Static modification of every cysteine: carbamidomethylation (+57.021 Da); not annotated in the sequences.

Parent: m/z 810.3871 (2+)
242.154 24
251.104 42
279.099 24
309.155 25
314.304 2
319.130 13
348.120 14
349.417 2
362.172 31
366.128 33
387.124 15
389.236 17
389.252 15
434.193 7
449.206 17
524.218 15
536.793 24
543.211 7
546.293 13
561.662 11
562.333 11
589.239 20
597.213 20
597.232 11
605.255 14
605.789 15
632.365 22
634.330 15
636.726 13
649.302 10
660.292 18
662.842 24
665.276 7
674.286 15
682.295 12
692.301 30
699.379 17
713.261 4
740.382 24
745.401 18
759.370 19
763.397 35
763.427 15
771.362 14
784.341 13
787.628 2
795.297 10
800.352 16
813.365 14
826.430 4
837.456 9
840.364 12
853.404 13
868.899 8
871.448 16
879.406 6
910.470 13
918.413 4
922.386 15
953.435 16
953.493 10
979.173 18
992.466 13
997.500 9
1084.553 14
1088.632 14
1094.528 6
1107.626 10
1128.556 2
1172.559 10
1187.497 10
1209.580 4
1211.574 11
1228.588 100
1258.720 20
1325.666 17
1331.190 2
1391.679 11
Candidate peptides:
* DYLGSSSFMAATLEK - confident, 99%
Elemental formula: C71H110N16O25S
Calculated monoisotopic mass: 1618.7549 Da
Intensity explained: 32%
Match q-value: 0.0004
Order taken from the database: D1-Y2, A10-T12, L13-K15
Fragment annotation: 389.236 [y(3) +LEK]; 632.365 [y(6) +AAT]; 763.397 [y(7) +M]; 910.470 [y(8) +F]; 997.500 [y(9) +S]; 1084.553 [y(10) +S]; 1228.588 [y(12) +GS]; 279.099 [b(2) +DY]; 449.206 [b(4) +LG]; 745.401 [y(7)-H2O]; 1211.574 [y(12)-NH3]; 605.789 [y(12)-H2O²⁺]; 605.255 [b(6)-H2O]; 692.301 [b(7)-H2O]; 251.104 [a(2)]

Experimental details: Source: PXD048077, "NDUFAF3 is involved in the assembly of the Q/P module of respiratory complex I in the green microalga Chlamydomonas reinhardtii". The sample was prepared from Chlamydomonas reinhardtii. Sample conditions: material: purified mitochondria; extract: immunoprecipitation eluate. The proteins were cleaved with trypsin. The measurements were made on Q Exactive.